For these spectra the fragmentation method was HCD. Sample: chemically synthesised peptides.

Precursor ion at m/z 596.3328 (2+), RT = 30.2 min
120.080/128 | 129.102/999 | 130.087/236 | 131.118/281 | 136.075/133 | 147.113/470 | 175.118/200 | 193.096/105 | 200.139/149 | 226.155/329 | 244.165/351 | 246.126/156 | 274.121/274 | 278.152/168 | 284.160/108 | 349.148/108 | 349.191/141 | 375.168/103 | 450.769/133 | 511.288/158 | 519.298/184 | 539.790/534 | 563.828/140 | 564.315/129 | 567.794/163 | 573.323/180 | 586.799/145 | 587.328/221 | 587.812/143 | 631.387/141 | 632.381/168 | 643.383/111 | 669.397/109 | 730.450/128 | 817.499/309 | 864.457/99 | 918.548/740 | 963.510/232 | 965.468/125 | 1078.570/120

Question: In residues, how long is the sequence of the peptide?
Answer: 11 residues in total.

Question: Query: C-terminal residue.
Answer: Lysine (K).

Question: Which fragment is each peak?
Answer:
147.113 y1 +K
278.152 y2 +M
349.191 y3 +A
519.298 y5 +GI
632.381 y6 +L
817.499 y8 +GK
918.548 y9 +T
1078.570 y10 +C(+57.02)
539.790 y10^2
274.121 b2 +LC(+57.02)
375.168 b3 +T
129.102 y1-H2O
130.087 y1-NH3
450.769 y9-H2O^2
246.126 a2
587.328 parent-H2O^2
587.812 parent-NH3^2

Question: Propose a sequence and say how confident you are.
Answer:
1) LC(+57.02)TGKLGIAMK, confident, 99%

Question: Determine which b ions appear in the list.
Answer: b2 and b3.

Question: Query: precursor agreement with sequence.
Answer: Calculated m/z: 596.3330; error: -0.4 ppm.